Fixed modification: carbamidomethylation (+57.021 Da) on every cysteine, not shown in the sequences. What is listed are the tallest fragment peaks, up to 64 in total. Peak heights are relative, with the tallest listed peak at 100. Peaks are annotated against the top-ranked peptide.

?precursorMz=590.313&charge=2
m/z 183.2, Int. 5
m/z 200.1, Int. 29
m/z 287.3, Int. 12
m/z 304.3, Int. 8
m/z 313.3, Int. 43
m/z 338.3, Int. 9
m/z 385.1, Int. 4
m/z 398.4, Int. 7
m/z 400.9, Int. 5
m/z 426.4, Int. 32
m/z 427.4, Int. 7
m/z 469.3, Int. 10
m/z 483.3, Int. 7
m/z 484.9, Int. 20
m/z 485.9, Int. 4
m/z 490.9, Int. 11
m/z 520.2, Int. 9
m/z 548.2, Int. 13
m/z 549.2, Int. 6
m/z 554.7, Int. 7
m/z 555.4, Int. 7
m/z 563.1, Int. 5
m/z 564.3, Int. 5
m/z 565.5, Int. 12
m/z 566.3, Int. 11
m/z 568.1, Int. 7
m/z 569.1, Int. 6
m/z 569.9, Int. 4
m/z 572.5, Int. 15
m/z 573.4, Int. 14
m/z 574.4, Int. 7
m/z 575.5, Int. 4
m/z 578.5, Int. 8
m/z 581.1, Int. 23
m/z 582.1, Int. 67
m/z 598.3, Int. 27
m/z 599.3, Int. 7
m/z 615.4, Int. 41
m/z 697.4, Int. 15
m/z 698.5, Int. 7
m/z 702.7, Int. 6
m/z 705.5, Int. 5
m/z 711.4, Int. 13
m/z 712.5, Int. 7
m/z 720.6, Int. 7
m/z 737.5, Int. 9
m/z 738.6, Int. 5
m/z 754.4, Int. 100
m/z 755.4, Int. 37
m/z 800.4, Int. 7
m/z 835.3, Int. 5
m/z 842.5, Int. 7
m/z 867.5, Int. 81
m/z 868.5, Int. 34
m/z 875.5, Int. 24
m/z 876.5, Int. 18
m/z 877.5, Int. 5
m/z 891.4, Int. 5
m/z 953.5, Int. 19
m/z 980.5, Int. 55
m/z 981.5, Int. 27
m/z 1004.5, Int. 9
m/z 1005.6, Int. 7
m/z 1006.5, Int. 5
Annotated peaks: [(338.3, "y2"), (469.3, "y3"), (598.3, "y4"), (697.4, "y5"), (754.4, "y6"), (867.5, "y7"), (980.5, "y8"), (490.9, "y8++"), (200.1, "b2"), (313.3, "b3"), (426.4, "b4"), (483.3, "b5"), (711.4, "b7"), (842.5, "b8"), (737.5, "y6-NH3"), (183.2, "b2-NH3"), (564.3, "b6-H2O"), (565.5, "b6-NH3"), (398.4, "a4"), (427.4, "b4 isotope"), (599.3, "y4 isotope"), (698.5, "y5 isotope"), (712.5, "b7 isotope"), (738.6, "y6-NH3 isotope"), (755.4, "y6 isotope"), (868.5, "y7 isotope"), (981.5, "y8 isotope")]
Top hit: AQIIGVEMYR - confident
Intensity explained: 59%; Bonds covered: 7 of 9; Precursor neutral mass: 1178.611 Da; Order not fixed by the main ion series: A1-Q2, Y9-R10

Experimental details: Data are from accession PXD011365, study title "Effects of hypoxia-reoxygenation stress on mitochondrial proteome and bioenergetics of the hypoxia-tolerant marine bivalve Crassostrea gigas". Sample species: Magallana gigas. Conditions of this sample: material: gill mitochondria; extract: phosphoprotein-enriched mitochondrial proteins. Digestion of the proteins employed trypsin. Fragment tolerance: 0.5 m/z.